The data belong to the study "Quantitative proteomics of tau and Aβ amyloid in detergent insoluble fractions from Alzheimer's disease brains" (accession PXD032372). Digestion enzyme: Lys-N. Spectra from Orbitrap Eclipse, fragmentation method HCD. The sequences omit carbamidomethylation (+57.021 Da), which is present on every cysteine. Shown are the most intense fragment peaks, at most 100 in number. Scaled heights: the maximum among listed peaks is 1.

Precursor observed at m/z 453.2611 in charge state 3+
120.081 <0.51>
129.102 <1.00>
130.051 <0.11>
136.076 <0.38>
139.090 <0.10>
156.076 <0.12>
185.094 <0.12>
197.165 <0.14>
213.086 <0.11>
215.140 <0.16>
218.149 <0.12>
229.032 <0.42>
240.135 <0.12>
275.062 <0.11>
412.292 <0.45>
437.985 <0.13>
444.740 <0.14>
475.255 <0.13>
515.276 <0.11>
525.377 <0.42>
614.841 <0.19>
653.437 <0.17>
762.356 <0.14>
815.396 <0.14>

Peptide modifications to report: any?
No modification to report.

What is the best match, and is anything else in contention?
KGIILAGTEEQKA (confidence 99%)

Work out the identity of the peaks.
* 218.15 = y2
* 475.26 = y4
* 762.36 = y7
* 412.29 = b4
* 525.38 = b5
* 653.44 = b7
* 815.40 = y8-H2O

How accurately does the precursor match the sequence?
m/z (calc) = 453.2610; error = +0.1 ppm.

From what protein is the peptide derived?
Complex I assembly factor ACAD9, mitochondrial (ACAD9, Q9H845), residues 151 to 163.